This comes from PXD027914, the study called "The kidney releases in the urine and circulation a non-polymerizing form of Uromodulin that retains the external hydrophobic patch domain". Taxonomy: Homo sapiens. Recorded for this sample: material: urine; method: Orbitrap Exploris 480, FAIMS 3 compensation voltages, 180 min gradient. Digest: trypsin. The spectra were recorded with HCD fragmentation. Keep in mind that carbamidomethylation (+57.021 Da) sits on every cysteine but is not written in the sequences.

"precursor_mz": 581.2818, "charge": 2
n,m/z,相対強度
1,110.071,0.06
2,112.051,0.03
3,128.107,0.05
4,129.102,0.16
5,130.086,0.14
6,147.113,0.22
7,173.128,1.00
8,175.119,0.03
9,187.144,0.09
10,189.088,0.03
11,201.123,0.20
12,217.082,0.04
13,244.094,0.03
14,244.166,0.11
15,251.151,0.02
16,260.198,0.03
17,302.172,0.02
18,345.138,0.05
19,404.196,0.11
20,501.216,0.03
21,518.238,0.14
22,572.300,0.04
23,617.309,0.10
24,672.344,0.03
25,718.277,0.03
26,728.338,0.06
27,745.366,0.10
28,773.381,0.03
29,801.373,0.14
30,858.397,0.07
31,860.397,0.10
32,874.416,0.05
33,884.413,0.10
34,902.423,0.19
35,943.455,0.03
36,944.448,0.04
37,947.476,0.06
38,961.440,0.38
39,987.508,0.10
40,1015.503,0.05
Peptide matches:
#1 TVTDQVNCPK, probability 0.99
Modifications: only the fixed ones
Molecular formula: C47H80N14O18S
Protein: Apolipoprotein D (APOD, P05090)
Species: Homo sapiens
Measured neutral mass: 1160.549 Da
Specificity: one end was not made by the enzyme
Order taken from the database: T1-V2
Assignments:
- 129.102: y(1)-H2O
- 130.086: y(1)-NH3
- 147.113: y(1)
- 173.128: a(2)
- 189.088: internal TD-CO
- 201.123: b(2)
- 217.082: internal TD
- 244.094: internal DQ
- 244.166: y(2)
- 302.172: b(3)
- 345.138: internal TDQ
- 404.196: y(3)
- 501.216: y(4)-NH3
- 518.238: y(4)
- 617.309: y(5)
- 728.338: y(6)-NH3
- 745.366: y(6)
- 860.397: y(7)
- 961.440: y(8)